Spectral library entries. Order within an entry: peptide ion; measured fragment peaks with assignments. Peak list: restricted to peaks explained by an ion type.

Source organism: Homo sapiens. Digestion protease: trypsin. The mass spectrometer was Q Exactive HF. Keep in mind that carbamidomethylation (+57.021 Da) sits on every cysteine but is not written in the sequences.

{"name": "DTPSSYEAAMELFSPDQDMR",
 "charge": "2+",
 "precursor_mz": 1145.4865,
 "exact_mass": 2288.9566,
 "peak_list": [[175.119, 12, "y1"], [185.092, 10, "internal PS"], [254.113, 36, "internal PSS-H2O"], [272.124, 9, "internal PSS"], [306.159, 77, "y2"], [435.188, 14, "internal PSSY"], [549.245, 51, "y4"], [564.231, 18, "internal PSSYE"], [635.268, 15, "internal PSSYEA"], [761.324, 92, "y6"], [848.354, 100, "y7"], [904.371, 13, "b9-H2O"], [922.371, 13, "b9"], [995.424, 54, "y8"], [1108.512, 63, "y9"], [1237.552, 49, "y10"], [1368.590, 48, "y11"], [1439.623, 33, "y12"], [1510.662, 37, "y13"], [1639.707, 18, "y14"]]}
Reliability: almost certain, 99%

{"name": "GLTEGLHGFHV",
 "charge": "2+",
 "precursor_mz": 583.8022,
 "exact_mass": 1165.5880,
 "peak_list": [[110.072, 70, "imm(H)"], [120.081, 44, "imm(F)"], [143.118, 100, "a2"], [171.113, 39, "b2"], [187.071, 5, "internal EG"], [187.144, 7, "internal LT-CO"], [195.088, 7, "internal HG"], [197.129, 6, "internal LT-H2O"], [203.102, 15, "internal TE-CO"], [213.087, 9, "internal TE-H2O"], [215.139, 12, "internal LT"], [231.098, 15, "internal TE"], [244.166, 6, "a3"], [254.150, 16, "b3-H2O"], [255.145, 40, "y2"], [270.108, 3, "internal TEG-H2O"], [272.161, 13, "b3"], [288.119, 10, "internal TEG"], [308.172, 6, "internal GLH"], [342.156, 24, "internal HGF"], [355.196, 6, "y6++"], [365.192, 4, "internal GLHG"], [383.703, 8, "y7++"], [402.213, 9, "y3"], [448.224, 8, "y8++"], [459.235, 26, "y4"], [479.216, 6, "internal HGFH"], [498.748, 11, "y9++"], [596.293, 35, "y5"], [766.399, 35, "y7"], [877.432, 8, "y8-H2O"], [895.443, 13, "y8"], [912.461, 6, "b9"], [996.491, 19, "y9"]]}
Reliability: almost certain, 99%

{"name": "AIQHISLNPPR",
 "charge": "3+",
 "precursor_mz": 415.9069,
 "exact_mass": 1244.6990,
 "peak_list": [[110.072, 38, "imm(H)"], [157.134, 71, "a2"], [175.119, 48, "y1"], [183.113, 8, "internal IS-H2O"], [185.116, 18, "y3++"], [185.129, 11, "b2"], [201.123, 12, "internal IS"], [223.155, 19, "internal HI-CO"], [251.150, 23, "internal HI"], [255.145, 12, "y2-NH3"], [266.124, 10, "internal QH"], [272.172, 32, "y2"], [338.181, 8, "internal HIS"], [351.214, 10, "y3-H2O"], [352.198, 19, "y3-NH3"], [369.224, 100, "y3"], [379.209, 16, "internal IQH"], [422.251, 11, "a4"], [450.245, 20, "b4"], [466.239, 16, "y4-NH3"], [483.268, 37, "y4"], [563.330, 11, "b5"], [596.351, 10, "y5"], [632.354, 15, "b6-H2O"], [650.362, 21, "b6"], [683.383, 30, "y6"], [796.466, 24, "y7"]]}
Reliability: almost certain, 99%